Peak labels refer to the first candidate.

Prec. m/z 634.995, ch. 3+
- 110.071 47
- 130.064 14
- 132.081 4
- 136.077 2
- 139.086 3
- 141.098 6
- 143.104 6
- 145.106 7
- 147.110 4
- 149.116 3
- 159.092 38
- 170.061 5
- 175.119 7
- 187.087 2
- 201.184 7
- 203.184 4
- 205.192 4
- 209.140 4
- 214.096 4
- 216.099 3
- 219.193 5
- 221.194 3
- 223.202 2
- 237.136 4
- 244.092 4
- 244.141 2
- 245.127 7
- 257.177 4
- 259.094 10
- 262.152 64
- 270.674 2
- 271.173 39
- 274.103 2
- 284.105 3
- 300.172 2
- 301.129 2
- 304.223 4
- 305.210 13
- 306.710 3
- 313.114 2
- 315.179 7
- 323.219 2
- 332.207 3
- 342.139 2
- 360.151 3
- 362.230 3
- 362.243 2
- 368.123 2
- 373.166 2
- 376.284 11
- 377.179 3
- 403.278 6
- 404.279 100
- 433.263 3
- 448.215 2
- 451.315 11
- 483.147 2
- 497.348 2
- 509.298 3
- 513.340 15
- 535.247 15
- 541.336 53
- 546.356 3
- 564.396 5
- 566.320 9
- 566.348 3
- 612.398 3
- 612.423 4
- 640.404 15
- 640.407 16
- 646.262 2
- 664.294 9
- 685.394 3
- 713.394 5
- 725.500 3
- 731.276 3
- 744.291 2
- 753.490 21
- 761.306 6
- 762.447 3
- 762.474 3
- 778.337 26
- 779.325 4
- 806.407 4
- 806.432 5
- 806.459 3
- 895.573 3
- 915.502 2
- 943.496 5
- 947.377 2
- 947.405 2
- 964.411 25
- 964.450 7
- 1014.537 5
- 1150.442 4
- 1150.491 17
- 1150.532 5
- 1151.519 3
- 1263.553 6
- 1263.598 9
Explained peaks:
175.12 y(1) +R
262.15 y(2) +S
377.18 y(3) +D
448.22 y(4) +A
535.25 y(5) +S
664.29 y(6) +E
778.34 y(7) +N
964.41 y(8) +W
1150.49 y(9) +W
1263.60 y(10) +L
404.28 b(1) +[iTRAQ8plex]-V
541.34 b(2) +H
271.17 b(2) 2+
640.41 b(3) +V
753.49 b(4) +L
244.14 y(2)-H2O
245.13 y(2)-NH3
360.15 y(3)-NH3
216.10 y(4)-NH3 2+
761.31 y(7)-NH3
947.38 y(8)-NH3
376.28 a(1)
513.34 a(2)
612.42 a(3)
725.50 a(4)
209.14 HV-CO internal
237.14 HV internal
244.09 NE internal
274.10 SAD internal
300.17 LW internal
301.13 WN internal
373.17 WW internal
110.07 imm. H
159.09 imm. W
Ranked matches: {"[iTRAQ8plex]-VHVLWWNESADSR": "high"}
Modifications: an iTRAQ 8-plex tag on the N-terminus
Formula: C79[13C]7H127N24[15N]O24
Share of listed intensity explained: 66%
Bonds covered: 12 of 12
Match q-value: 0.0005
Protein: NIPSNAP domain-containing protein (NIPSNAP3B, A0ABI7WQD2)

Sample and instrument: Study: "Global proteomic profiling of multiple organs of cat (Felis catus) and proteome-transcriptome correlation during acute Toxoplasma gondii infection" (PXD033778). The sample was sourced from Felis catus. Experimental condition: time: 7 days post-infection. Proteolytic enzyme: trypsin. The experiment used TripleTOF 5600 as its mass spectrometer.